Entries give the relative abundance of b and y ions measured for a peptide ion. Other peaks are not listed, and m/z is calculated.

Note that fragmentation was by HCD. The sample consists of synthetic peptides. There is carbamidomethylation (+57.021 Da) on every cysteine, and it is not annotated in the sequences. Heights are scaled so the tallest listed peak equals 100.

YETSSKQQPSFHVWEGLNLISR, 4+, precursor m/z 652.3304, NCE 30
175.119 10 y1
244.663 3 y4^2+
262.151 23 y2
293.113 73 b2
301.685 2 y5^2+
375.235 61 y3
394.161 7 b3
488.319 30 y4
602.362 61 y5
662.362 8 y11^2+
680.366 5 y17^3+
709.376 10 y18^3+
710.828 10 b12^2+
715.446 6 y6
735.896 2 y12^2+
738.387 14 y19^3+
772.069 100 y20^3+
779.412 3 y13^2+
815.084 27 y21^3+
824.378 6 b7
827.939 47 y14^2+
853.402 5 b14^2+
891.968 4 y15^2+
901.510 31 y8
917.923 6 b15^2+
946.434 26 b16^2+
952.437 6 b8
955.997 9 y16^2+
1002.976 6 b17^2+
1059.998 10 b18^2+
1063.561 4 y18^2+
1087.589 53 y9
1157.601 2 y20^2+
1186.658 15 y10
1323.717 2 y11

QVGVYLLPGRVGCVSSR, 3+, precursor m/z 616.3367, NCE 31
175.119 3 y1
228.134 8 b2
285.156 4 b3
384.224 1 b4
537.777 49 y10^2+
594.319 31 y11^2+
608.282 4 y5
650.861 43 y12^2+
665.304 1 y6
732.393 79 y13^2+
764.372 3 y7
781.927 7 y14^2+
810.438 100 y15^2+
859.972 6 y16^2+

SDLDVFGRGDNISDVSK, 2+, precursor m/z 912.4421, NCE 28
147.113 19 y1
203.066 3 b2
234.145 74 y2
316.150 6 b3
333.213 48 y3
431.177 24 b4
448.240 14 y4
530.246 14 b5
535.272 33 y5
588.768 3 b11^2+
645.310 11 b12^2+
647.823 10 y12^2+
648.356 3 y6
677.314 3 b6
688.826 2 b13^2+
697.357 57 y13^2+
746.339 22 b14^2+
754.871 8 y14^2+
762.399 24 y7
795.873 3 b15^2+
811.413 100 y15^2+
839.389 7 b16^2+
890.437 10 b8
934.448 4 y9
1062.485 27 b10
1147.570 8 y11
1176.528 13 b11
1289.612 22 b12
1294.639 14 y12
1376.644 4 b13
1491.671 40 b14
1590.740 23 b15

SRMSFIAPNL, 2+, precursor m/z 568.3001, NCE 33
132.102 9 y1
244.140 2 b2
246.145 12 y2
343.198 49 y3
397.205 2 b7^2+
414.235 8 y4
462.213 1 b4
609.281 15 b5
722.365 39 b6
793.403 100 b7
892.460 8 y8
1004.498 8 b9

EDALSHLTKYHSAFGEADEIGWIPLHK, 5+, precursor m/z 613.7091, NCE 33
147.113 11 y1
245.077 16 b2
247.658 3 y4^2+
284.169 29 y7^3+
284.172 29 y2
316.114 7 b3
397.256 4 y3
425.750 5 y7^2+
482.292 4 y8^2+
494.309 100 y4
607.393 23 y5
648.323 3 b11^2+
658.306 3 b18^3+
704.367 5 y12^2+
766.373 3 b7
793.472 9 y6
800.891 4 b14^2+
829.402 4 b15^2+
850.493 33 y7
893.923 11 b16^2+
929.442 8 b17^2+
986.955 9 b18^2+
1051.477 6 b19^2+